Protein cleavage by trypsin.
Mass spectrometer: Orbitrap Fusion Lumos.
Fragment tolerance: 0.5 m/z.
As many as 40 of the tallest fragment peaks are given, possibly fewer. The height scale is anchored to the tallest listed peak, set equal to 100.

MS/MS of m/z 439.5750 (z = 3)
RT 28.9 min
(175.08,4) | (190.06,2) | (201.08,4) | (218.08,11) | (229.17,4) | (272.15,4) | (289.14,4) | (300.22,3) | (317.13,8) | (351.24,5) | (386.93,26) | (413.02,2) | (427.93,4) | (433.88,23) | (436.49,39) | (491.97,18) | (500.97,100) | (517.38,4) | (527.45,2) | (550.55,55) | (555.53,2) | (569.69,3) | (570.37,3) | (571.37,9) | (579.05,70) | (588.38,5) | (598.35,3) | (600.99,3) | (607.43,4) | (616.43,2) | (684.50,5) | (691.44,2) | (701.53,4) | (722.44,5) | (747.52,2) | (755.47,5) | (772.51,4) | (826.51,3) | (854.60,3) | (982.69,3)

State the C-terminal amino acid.
That is arginine (R).

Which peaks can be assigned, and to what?
175.08 is y1 +R | 517.38 is y4 +SVR | 588.38 is y5 +A | 701.53 is y6 +L | 351.24 is y6^2 | 772.51 is y7 +A | 386.93 is y7^2 | 436.49 is y8^2 +V | 500.97 is y9^2 +E | 550.55 is y10^2 +V | 579.05 is y11^2 +G | 218.08 is b2 +C(cam)G | 317.13 is b3 +V | 616.43 is b6 +EVA | 571.37 is y5-NH3 | 755.47 is y7-NH3 | 491.97 is y9-H2O^2 | 598.35 is b6-H2O | 190.06 is a2 | 289.14 is a3 | 433.88 is precursor-H2O^3

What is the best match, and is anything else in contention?
1. C(cam)GVEVALASVRR (near certain)

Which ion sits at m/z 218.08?
The m/z 218.08 peak is b2, meaning the first 2 residues (CG), charge 1+.